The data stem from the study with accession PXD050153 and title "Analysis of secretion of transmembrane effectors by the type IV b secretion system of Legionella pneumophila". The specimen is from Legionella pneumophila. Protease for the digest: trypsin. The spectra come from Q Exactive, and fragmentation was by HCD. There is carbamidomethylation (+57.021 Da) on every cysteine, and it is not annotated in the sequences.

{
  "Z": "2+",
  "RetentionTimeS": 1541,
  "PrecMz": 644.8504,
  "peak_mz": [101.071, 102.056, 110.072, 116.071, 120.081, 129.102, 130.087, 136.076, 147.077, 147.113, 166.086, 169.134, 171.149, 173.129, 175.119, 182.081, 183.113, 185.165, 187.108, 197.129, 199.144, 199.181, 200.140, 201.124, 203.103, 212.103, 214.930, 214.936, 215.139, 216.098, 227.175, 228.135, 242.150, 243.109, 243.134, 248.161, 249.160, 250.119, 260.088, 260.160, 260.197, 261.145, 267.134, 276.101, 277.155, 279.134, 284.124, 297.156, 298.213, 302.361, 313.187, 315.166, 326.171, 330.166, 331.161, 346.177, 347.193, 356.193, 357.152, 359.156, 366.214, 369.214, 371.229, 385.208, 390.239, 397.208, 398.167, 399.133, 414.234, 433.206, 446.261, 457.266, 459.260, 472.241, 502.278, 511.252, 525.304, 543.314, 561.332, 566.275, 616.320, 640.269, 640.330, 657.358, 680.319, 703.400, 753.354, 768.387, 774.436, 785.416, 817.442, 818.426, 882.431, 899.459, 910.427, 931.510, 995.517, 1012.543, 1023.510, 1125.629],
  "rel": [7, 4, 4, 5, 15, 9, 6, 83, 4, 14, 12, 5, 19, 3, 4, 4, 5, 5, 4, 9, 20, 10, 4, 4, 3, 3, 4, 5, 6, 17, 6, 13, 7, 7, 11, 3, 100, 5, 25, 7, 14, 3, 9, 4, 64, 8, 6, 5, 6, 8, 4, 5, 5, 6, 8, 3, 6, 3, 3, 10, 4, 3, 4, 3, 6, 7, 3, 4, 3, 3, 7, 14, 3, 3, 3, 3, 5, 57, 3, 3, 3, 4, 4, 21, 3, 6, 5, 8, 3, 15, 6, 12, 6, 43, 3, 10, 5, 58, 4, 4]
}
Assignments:
- 147.113: y1 +K
- 260.197: y2 +I
- 446.261: y4 +GE
- 543.314: y5 +P
- 657.358: y6 +N
- 785.416: y7 +Q
- 899.459: y8 +N
- 1012.543: y9 +L
- 1125.629: y10 +L
- 277.155: b2 +YL
- 390.239: b3 +L
- 129.102: y1-H2O
- 130.087: y1-NH3
- 371.229: y3-H2O
- 525.304: y5-H2O
- 640.330: y6-NH3
- 768.387: y7-NH3
- 995.517: y9-NH3
- 249.160: a2
- 199.181: int. LL-CO
- 200.140: int. LN-CO
- 212.103: int. NP
- 215.139: int. EI-CO
- 227.175: int. LL
- 228.135: int. LN
- 243.109: int. NQ
- 243.134: int. EI
- 284.124: int. PGE
- 356.193: int. LNQ
- 357.152: int. NQN
- 397.208: int. PGEI
- 398.167: int. NPGE
- 101.071: imm Q
- 102.056: imm E
- 136.076: imm Y
Proposed peptide: YLLNQNPGEIK (confidence 99%)
Mods: none | Molecular formula: C58H93N15O18 | Error: +3.1 ppm | Explained intensity: 61% | Bonds covered: 9 of 10 | Observed mass: 1287.686 Da